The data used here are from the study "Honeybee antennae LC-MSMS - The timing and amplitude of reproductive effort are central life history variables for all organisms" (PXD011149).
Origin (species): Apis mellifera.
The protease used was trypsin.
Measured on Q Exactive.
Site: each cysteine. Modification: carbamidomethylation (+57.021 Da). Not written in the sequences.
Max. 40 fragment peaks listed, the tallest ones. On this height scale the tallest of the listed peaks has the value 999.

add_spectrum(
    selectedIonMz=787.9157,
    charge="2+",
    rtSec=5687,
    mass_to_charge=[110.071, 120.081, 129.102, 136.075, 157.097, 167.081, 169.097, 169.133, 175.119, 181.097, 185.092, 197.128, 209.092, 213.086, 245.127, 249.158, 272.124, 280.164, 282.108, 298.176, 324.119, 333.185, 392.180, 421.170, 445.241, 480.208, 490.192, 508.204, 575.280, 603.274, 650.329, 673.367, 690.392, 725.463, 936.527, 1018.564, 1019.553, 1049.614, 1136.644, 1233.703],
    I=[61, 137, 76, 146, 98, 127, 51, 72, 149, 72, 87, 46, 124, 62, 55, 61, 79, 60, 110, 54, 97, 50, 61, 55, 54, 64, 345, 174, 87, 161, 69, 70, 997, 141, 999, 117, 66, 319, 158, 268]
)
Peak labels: 175.119 y1 +R, 333.185 y3 +AS, 690.392 y6 +PFL, 936.527 y8 +FV, 1049.614 y9 +L, 1136.644 y10 +S, 1233.703 y11 +P, 245.127 y2-NH3, 673.367 y6-NH3, 209.092 b2-H2O, 324.119 b3-H2O, 421.170 b4-H2O, 508.204 b5-H2O, 157.097 internal PS-CO, 167.081 internal PS-H2O, 169.133 internal VP-CO, 185.092 internal PS, 197.128 internal VP, 213.086 internal PD, 280.164 internal PSL-H2O, 298.176 internal PSL, 445.241 internal PSLF, 120.081 imm(F)
Top hit: EPDPSLFVPFLASR
Confidence in the match: near certain, 99%
Alternative assignments: none
Modifications: none | Formula: C74H111N17O21 | Calculated mass: 1573.8140 Da | Error: +1.8 ppm | Species: Apis mellifera | Residues the ladder does not order: E1-D3, F7-V8, P9-L11, A12-S13